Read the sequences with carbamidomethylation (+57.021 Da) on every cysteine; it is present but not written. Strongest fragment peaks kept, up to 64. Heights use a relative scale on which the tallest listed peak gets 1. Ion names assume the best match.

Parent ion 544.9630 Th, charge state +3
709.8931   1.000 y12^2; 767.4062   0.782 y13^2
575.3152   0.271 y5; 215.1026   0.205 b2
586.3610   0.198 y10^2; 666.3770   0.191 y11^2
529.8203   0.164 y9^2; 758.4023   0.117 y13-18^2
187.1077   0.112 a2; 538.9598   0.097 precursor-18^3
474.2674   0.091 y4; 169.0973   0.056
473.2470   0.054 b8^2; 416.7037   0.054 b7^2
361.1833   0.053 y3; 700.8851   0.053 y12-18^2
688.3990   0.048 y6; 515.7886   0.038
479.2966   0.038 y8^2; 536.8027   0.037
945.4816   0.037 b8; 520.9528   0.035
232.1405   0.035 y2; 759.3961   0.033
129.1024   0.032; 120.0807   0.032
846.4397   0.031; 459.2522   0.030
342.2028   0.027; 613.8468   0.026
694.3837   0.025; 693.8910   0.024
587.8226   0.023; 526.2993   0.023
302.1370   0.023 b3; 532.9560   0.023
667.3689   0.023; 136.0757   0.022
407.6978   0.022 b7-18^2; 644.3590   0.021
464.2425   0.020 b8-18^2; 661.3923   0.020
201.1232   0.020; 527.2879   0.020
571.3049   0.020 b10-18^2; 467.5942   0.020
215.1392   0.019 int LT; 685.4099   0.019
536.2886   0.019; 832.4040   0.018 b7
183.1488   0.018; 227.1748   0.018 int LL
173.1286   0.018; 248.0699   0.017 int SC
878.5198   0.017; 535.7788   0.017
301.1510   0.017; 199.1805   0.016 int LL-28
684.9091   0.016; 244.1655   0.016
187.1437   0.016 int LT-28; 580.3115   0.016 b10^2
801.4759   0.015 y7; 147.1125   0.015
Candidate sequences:
1) VDSCLTRLLTLEGR - very high
PTMs: only the fixed ones
Chemical formula: C68H121N21O23S
Calculated mass: 1631.8665 Da
Precursor error: +0.4 ppm
Explained intensity: 82%
Cleavages seen: 12 of 13
Precursor neutral mass: 1631.867 Da

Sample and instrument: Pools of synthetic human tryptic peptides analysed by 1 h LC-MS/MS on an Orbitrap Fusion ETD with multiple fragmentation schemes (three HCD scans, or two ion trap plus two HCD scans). Recorded for this sample: run type: standard. The spectra were recorded with HCD fragmentation. Sample: chemically synthesised peptides.